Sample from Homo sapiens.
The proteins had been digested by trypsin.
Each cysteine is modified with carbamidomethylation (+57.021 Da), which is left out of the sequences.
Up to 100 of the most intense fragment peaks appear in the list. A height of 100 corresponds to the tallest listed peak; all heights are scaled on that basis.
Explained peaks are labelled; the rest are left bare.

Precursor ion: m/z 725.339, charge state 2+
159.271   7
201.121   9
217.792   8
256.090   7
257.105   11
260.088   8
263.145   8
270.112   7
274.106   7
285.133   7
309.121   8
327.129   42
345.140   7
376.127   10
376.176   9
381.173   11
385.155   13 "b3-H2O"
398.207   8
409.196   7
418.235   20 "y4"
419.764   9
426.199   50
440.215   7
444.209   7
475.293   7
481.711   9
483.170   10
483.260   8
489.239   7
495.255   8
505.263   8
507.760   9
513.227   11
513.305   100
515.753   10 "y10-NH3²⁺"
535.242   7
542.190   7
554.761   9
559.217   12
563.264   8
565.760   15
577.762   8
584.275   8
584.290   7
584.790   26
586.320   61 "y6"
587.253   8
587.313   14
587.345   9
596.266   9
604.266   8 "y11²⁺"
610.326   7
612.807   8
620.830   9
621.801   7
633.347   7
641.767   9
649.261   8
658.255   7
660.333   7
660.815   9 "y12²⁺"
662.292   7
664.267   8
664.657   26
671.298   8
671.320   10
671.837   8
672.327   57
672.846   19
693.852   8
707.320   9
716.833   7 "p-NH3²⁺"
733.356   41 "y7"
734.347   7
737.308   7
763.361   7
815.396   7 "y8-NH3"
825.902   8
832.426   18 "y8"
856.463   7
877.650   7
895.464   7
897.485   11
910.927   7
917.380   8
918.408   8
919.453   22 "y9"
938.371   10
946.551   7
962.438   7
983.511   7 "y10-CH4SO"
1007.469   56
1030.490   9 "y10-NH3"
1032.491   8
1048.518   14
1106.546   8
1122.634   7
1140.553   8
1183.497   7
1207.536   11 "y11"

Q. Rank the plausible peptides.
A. ELCQSVM[+15.9949]PAGVDK
How sure: firm, 99%
Likely co-fragmented peptide: GDATVSYEDPPTAK [z=2] - b4 345.140, b5 444.209, y5 513.305, b9 938.371, y9 1007.469